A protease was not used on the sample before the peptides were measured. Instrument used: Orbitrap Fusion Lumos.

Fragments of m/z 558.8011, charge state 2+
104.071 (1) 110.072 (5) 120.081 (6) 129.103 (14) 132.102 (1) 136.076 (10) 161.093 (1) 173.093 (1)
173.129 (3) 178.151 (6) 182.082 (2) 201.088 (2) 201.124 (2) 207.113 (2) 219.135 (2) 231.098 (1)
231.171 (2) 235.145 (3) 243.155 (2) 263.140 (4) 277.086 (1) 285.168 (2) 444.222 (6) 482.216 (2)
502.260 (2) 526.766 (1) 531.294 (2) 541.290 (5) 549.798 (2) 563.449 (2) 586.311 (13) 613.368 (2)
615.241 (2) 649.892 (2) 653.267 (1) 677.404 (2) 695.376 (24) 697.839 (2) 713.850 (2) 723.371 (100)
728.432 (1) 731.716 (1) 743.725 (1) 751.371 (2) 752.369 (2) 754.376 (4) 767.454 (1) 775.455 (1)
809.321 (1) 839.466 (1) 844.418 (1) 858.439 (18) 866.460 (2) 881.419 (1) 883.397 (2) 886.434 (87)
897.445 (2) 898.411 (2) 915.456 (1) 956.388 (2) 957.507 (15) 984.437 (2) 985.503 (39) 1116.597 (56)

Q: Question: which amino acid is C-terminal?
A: Leucine or isoleucine, L/I.

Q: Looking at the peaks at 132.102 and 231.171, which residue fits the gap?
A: The gap amounts to 99.069; the matching residue is valine (V) at residue mass 99.068.

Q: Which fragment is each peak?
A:
| m/z | ion |
|---|---|
| 110.072 | H immonium |
| 120.081 | F immonium |
| 132.102 | y1 |
| 136.076 | Y immonium |
| 231.171 | y2 |
| 235.145 | int(YV-CO) |
| 263.140 | int(YV) |
| 285.168 | b2 |
| 531.294 | y4 |
| 549.798 | precursor-H2O++ |
| 586.311 | b5 |
| 695.376 | a6 |
| 723.371 | b6 |
| 858.439 | a7 |
| 886.434 | b7 |
| 957.507 | a8 |
| 985.503 | b8 |
| 1116.597 | precursor |

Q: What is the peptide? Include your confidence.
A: RQPGFHYVL
Est. probability: 99%